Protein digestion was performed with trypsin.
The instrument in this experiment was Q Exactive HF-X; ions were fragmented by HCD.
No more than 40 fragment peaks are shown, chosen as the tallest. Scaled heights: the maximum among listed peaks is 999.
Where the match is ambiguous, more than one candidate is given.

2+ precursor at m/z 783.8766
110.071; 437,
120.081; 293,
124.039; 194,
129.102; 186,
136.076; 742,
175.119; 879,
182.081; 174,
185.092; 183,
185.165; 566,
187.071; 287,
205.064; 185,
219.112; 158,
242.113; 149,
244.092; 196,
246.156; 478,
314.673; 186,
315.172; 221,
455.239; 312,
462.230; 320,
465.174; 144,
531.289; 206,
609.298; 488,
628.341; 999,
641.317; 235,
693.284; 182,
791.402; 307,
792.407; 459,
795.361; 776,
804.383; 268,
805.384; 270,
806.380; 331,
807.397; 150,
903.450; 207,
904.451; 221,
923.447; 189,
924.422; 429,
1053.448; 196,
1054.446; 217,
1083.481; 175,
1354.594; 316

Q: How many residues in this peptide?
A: Length: 13 residues.

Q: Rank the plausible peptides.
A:
1. VIDGVNYLIDC(cm)ER	very strong, 99%

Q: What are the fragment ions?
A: {"y1+": 175.119, "y3+": 465.174, "y5+": 693.284, "y6+": 806.380, "y8+": 1083.481, "y11+": 1354.594, "a2+": 185.165, "Y immonium": 136.076}

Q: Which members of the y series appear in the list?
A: y1, y3, y5, y6, y8 and y11.

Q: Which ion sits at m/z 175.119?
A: The peak at m/z 175.119 comes from y1+, that is, the last residue (R), charge 1+.